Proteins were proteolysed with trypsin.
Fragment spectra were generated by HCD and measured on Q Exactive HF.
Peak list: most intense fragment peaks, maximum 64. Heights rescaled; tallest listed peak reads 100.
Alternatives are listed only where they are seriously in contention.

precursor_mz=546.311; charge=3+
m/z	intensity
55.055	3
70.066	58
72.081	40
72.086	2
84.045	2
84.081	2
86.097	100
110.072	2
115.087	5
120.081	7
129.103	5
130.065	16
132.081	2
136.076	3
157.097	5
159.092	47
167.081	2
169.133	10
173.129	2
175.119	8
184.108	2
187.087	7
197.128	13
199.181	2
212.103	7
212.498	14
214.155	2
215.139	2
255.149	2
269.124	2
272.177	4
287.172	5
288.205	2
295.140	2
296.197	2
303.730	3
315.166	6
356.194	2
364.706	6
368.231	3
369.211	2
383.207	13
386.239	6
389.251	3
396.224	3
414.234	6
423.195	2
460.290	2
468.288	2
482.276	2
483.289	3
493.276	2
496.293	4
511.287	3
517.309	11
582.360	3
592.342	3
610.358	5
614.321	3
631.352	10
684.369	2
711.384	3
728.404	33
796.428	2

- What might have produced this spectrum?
  VGSGLPVWLPNGATIR
Confidence in the match: firm

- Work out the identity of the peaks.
  70.066 (P immonium), 72.081 (V immonium), 86.097 (L/I immonium), 129.103 (a2+), 157.097 (b2+), 159.092 (W immonium), 169.133 (PV-CO internal), 175.119 (y1+), 184.108 (PN-CO internal), 197.128 (PV internal), 212.103 (PN internal), 215.139 (TI internal), 269.124 (PNG internal), 288.205 (y2+), 315.166 (GSGL internal), 356.194 (y7-NH3++), 364.706 (y7++), 383.207 (PVW internal), 386.239 (a5+), 389.251 (y3+), 396.224 (b5-H2O+), 414.234 (b5+), 460.290 (y4+), 483.289 (a6+), 493.276 (b6-H2O+), 496.293 (LPVW internal), 511.287 (b6+), 517.309 (y5+), 582.360 (a7+), 592.342 (b7-H2O+), 610.358 (b7+), 614.321 (y6-NH3+), 631.352 (y6+), 711.384 (y7-NH3+), 728.404 (y7+), 796.428 (b8+)

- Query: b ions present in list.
  b2, b5, b6, b7 and b8.

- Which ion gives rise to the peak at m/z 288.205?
  Peak m/z 288.205 -> y2+: the last 2 residues (IR), charge 1+.